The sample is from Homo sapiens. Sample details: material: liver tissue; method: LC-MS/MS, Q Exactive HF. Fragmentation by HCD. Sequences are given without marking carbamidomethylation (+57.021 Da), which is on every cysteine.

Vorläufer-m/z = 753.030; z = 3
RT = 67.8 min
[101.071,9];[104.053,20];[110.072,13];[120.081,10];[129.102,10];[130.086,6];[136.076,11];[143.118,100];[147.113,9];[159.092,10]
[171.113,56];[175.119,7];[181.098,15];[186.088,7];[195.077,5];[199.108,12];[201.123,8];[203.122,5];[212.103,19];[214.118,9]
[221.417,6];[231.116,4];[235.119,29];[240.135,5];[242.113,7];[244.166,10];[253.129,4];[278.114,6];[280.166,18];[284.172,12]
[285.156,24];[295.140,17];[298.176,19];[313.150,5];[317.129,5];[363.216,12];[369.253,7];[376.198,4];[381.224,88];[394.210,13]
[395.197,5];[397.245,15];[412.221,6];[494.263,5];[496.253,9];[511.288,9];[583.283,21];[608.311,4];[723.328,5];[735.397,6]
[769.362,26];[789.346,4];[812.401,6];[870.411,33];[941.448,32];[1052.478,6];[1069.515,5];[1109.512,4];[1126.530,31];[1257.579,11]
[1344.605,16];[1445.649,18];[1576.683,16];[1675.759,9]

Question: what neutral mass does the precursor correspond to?
2256.068 Da, from (m/z − 1.00728) × 3.

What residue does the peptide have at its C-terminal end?
Residue: lysine (K).

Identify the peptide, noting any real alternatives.
1. AVNPTVVMTSMGQATWSDPHK	secure, 99%

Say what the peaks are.
147.113 y1
284.172 y2
381.224 y3
496.253 y4
583.283 y5
769.362 y6
870.411 y7
941.448 y8
1069.515 y9
1126.530 y10
1257.579 y11
1344.605 y12
1445.649 y13
723.328 y13++
1576.683 y14
1675.759 y15
171.113 b2
285.156 b3
129.102 y1-H2O
130.086 y1-NH3
363.216 y3-H2O
1052.478 y9-NH3
1109.512 y10-NH3
143.118 a2
181.098 int. PT-H2O
186.088 int. GQ
199.108 int. PT
201.123 int. TV
203.122 int. VM-CO
212.103 int. NP
214.118 int. VN
231.116 int. VM
235.119 int. PH
280.166 int. PTV-H2O
295.140 int. NPT-H2O
298.176 int. PTV
313.150 int. NPT
317.129 int. MGQ
397.245 int. PTVV
412.221 int. VNPT
101.071 Q immonium
104.053 M immonium
110.072 H immonium
159.092 W immonium

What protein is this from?
L-xylulose reductase (DCXR, Q7Z4W1), residues 176 to 196.